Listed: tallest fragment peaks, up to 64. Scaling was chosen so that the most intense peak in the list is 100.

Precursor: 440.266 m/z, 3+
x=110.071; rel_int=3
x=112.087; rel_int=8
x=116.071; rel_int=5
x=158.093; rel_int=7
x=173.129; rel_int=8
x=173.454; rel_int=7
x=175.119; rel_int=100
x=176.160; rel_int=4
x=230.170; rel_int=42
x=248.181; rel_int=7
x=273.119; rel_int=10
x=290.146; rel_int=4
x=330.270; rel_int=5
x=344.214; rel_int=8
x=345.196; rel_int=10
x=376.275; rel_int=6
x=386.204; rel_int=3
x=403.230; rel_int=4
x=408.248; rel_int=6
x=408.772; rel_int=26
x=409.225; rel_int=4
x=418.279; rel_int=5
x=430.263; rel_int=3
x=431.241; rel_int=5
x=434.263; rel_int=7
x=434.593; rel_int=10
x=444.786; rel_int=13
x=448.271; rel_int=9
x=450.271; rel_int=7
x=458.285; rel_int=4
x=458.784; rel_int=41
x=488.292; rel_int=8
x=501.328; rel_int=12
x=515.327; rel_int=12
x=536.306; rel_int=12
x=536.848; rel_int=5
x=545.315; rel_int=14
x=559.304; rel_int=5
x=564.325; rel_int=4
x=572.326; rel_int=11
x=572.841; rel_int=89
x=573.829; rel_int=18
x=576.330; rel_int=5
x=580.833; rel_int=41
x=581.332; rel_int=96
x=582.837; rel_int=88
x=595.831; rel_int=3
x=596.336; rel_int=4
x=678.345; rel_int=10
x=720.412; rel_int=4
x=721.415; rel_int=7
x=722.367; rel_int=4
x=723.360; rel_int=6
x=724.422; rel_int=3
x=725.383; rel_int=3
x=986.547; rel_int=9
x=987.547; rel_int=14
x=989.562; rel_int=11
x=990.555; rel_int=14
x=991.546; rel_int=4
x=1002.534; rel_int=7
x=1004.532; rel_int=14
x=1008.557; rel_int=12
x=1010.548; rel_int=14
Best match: (tmt)-NSQK(tmt)IDR [near certain]
Formula: C50[13C]8H101N15[15N]2O17
Cleavages seen: 6 of 6
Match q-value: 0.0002
Protein match: Glutaredoxin-3 (GLRX3, O76003)
Residues: 93-99
Organism: Homo sapiens
Precursor neutral mass: 1317.776 Da
Residues whose order the peaks leave open: none
Fragment matches:
imm R-17: 112.087
y_1-17: 158.093
y_1: 175.119
cleaved tag: 230.170
y_2-17: 273.119
y_2: 290.146
b_1: 344.214
y_3-17: 386.204
y_3: 403.230
b_2: 431.241
precursor-18^3+: 434.263
precursor-17^3+: 434.593
b_4-17^2+: 450.271
b_4^2+: 458.784
y_6^2+: 488.292
b_5^2+: 515.327
b_3: 559.304
b_6-17^2+: 564.325
b_6^2+: 572.841

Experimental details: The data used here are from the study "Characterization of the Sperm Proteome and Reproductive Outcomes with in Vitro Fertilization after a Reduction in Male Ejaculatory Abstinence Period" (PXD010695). Derived from Homo sapiens. The sample: material: sperm from semen; clinical group: normal. Proteolytic enzyme: trypsin. Recorded with HCD fragmentation (instrument: Orbitrap Fusion).